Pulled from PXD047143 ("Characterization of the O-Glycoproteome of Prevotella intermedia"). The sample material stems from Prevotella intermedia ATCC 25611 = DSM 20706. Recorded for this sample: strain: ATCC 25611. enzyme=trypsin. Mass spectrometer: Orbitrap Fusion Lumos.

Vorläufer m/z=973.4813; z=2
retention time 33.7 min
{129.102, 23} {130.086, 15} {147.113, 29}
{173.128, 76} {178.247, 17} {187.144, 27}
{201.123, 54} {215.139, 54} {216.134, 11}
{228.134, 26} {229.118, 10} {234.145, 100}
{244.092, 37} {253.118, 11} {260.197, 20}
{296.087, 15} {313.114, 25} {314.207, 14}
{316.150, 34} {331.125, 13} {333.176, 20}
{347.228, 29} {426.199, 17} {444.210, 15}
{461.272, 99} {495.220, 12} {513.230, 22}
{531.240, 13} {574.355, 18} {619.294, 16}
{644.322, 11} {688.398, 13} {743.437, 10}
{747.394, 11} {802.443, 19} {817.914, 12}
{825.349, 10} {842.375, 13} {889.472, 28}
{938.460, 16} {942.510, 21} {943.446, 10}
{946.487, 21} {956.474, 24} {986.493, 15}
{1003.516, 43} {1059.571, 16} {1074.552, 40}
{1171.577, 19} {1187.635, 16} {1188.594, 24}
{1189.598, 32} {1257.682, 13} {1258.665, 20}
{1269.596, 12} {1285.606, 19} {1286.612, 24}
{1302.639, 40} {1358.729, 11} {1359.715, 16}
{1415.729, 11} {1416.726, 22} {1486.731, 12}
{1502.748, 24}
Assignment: SLDQSLNNANSNNINISK (very strong)
Mods: none
Calculated monoisotopic mass: 1944.9501 Da
Error: -1.1 ppm
Share of listed intensity explained: 68%
Bond coverage: 16 of 17
Peptide ends: one end was not made by the enzyme
Ion assignments:
{129.102, 23} [y(1)-H2O] {130.086, 15} [y(1)-NH3] {147.113, 29} [y(1)]
{173.128, 76} [a(2)] {178.247, 17} [?] {187.144, 27} [?]
{201.123, 54} [b(2)] {215.139, 54} [?] {216.134, 11} [y(2)-H2O]
{228.134, 26} [internal LN] {229.118, 10} [internal LD] {234.145, 100} [y(2)]
{244.092, 37} [internal DQ] {253.118, 11} [?] {260.197, 20} [?]
{296.087, 15} [?] {313.114, 25} [internal DQS-H2O] {314.207, 14} [?]
{316.150, 34} [b(3)] {331.125, 13} [internal DQS] {333.176, 20} [?]
{347.228, 29} [y(3)] {426.199, 17} [b(4)-H2O] {444.210, 15} [b(4)]
{461.272, 99} [y(4)] {495.220, 12} [?] {513.230, 22} [b(5)-H2O]
{531.240, 13} [b(5)] {574.355, 18} [y(5)] {619.294, 16} [?]
{644.322, 11} [b(6)] {688.398, 13} [y(6)] {743.437, 10} [?]
{747.394, 11} [?] {802.443, 19} [y(7)] {817.914, 12} [?]
{825.349, 10} [?] {842.375, 13} [?] {889.472, 28} [y(8)]
{938.460, 16} [?] {942.510, 21} [?] {943.446, 10} [b(9)]
{946.487, 21} [?] {956.474, 24} [?] {986.493, 15} [y(9)-NH3]
{1003.516, 43} [y(9)] {1059.571, 16} [?] {1074.552, 40} [y(10)]
{1171.577, 19} [y(11)-NH3] {1187.635, 16} [?] {1188.594, 24} [y(11)]
{1189.598, 32} [y(11) M+1] {1257.682, 13} [?] {1258.665, 20} [?]
{1269.596, 12} [?] {1285.606, 19} [y(12)-NH3] {1286.612, 24} [y(12)-NH3 M+1]
{1302.639, 40} [y(12)] {1358.729, 11} [?] {1359.715, 16} [?]
{1415.729, 11} [y(13)] {1416.726, 22} [?] {1486.731, 12} [?]
{1502.748, 24} [y(14)]